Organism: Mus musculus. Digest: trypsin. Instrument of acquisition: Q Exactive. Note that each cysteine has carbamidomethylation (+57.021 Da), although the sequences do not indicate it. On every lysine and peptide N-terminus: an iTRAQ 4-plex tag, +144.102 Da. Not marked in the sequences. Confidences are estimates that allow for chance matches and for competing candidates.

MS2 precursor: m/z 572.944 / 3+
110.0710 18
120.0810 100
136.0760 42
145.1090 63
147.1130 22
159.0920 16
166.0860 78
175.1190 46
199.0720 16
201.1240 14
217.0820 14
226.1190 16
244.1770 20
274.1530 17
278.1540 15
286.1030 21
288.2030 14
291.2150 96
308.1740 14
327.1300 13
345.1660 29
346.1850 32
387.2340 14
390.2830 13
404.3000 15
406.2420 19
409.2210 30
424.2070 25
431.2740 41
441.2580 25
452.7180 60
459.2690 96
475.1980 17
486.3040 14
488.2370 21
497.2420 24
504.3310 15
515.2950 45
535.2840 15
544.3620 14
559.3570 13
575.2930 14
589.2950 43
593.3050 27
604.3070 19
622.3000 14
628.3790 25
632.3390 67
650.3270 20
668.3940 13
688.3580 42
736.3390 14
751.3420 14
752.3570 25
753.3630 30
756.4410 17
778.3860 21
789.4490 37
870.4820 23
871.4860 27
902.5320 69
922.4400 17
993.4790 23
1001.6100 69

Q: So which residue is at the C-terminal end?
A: Phenylalanine, symbol F.

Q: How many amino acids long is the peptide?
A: A total of 16 residues.

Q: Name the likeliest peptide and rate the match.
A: YTPSGQSGAAASESLF
Confidence in the match: confident

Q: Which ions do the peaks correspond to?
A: 166.0860 y1, 308.1740 b1, 409.2210 b2, 593.3050 b4, 650.3270 b5, 778.3860 b6, 922.4400 b8, 993.4790 b9, 575.2930 b4-H2O, 120.0810 imm(F), 136.0760 imm(Y), 145.1090 tag ion

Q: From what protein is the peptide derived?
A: Fructose-bisphosphate aldolase A (Aldoa, P05064), residues 343 to 358.

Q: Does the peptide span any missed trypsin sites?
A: None.

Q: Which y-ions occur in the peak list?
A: y1.

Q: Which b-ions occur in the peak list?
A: b1, b2, b4, b5, b6, b8 and b9.